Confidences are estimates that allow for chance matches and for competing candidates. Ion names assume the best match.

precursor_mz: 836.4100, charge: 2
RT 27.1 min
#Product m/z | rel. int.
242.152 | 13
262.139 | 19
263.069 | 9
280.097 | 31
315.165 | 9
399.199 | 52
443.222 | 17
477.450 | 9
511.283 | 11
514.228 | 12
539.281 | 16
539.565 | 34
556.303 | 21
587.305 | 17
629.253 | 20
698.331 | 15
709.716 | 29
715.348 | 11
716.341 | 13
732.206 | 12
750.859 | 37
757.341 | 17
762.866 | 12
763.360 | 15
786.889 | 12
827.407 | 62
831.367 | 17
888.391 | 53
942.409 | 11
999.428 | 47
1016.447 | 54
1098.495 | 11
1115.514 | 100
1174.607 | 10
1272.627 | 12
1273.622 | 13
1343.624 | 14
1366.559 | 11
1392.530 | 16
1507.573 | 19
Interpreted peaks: 1115.514 y9, 827.407 parent-NH3++, 1016.447 y8, 888.391 y7, 399.199 y3, 999.428 y8-NH3, 750.859 y13++, 556.303 b6, 629.253 y5, 262.139 y2, 443.222 b5, 757.341 y6, 539.281 b6-NH3, 242.152 b3, 1273.622 b12 iso1, 1272.627 b12, 762.866 b14++, 514.228 y4, 1098.495 y9-NH3, 715.348 y12++, 315.165 int SNI
Top candidate: VAASNIVQMKDDHDK selected as M+1
Reliability: good
Mods: none
Calculated monoisotopic mass: 1669.8094 Da
Matched intensity: 67%
Backbone bonds with an ion: 12 of 14
Protein: Proteasome subunit beta type-2 (PSMB2, P49721)
Observed mass: 1670.805 Da (M+1 peak)

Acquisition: Source organism: Homo sapiens. Experimental condition: material: exosomes (extracellular vesicles) from AML blasts; clinical group: acute myeloid leukemia; method: LC-MS/MS, Q Exactive. Protease: trypsin. The fragments were produced by HCD.